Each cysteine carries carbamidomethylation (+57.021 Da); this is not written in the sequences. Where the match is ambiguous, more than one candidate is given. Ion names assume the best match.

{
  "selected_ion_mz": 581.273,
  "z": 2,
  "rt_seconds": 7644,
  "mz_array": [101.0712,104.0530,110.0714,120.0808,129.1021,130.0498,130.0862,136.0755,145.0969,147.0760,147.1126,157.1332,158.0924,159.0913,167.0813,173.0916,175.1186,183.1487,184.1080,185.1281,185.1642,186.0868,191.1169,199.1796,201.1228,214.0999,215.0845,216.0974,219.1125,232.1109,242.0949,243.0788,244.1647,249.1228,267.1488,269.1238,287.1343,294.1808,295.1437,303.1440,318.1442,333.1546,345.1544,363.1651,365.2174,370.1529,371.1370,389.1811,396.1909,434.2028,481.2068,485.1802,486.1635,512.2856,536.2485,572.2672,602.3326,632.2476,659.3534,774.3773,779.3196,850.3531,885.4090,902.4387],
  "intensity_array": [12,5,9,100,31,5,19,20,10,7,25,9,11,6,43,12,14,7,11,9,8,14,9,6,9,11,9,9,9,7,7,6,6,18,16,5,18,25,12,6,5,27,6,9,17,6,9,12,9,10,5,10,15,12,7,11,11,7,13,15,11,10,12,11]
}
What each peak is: a(1) 101.07, imm(M) 104.05, imm(F) 120.08, y(1)-H2O 129.10, y(1)-NH3 130.09, y(1) 147.11, FA-CO internal 191.12, FA internal 219.11, a(2) 232.11, b(2)-H2O 242.09, b(2)-NH3 243.08, FF-CO internal 267.15, y(2) 294.18, FF internal 295.14, y(3) 365.22, b(3)-H2O 370.15, b(3)-NH3 371.14, DFFA internal 481.21, b(4)-H2O 485.18, b(4)-NH3 486.16, y(4) 512.29, prec-H2O 2+ 572.27, b(5)-H2O 632.25, y(5) 659.35, y(6) 774.38, b(6)-H2O 779.32, b(7)-H2O 850.35, y(7)-NH3 885.41, y(7) 902.44
Candidate: QMQDFFAFK 99%
Mods: none
Elemental formula: C55H76N12O14S
Calculated monoisotopic mass: 1160.5325 Da
Share of listed intensity explained: 53%
Bonds covered: 7 of 8
Residues whose order the peaks leave open: Q1-M2

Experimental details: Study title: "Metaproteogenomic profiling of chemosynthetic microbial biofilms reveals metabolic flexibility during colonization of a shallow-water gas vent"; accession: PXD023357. Sample conditions: organism: microbial mat metagenome (Epsilon- and Gammaproteobacteria); material: filamentous microbial biofilm; setting: shallow-water marine gas vent, about 3 m depth; extract: total protein, Laemmli buffer and urea, in-gel trypsin digest; method: label-free nanoLC-MS/MS, C18, Q Exactive HF, data-dependent acquisition. Digestion was done with trypsin.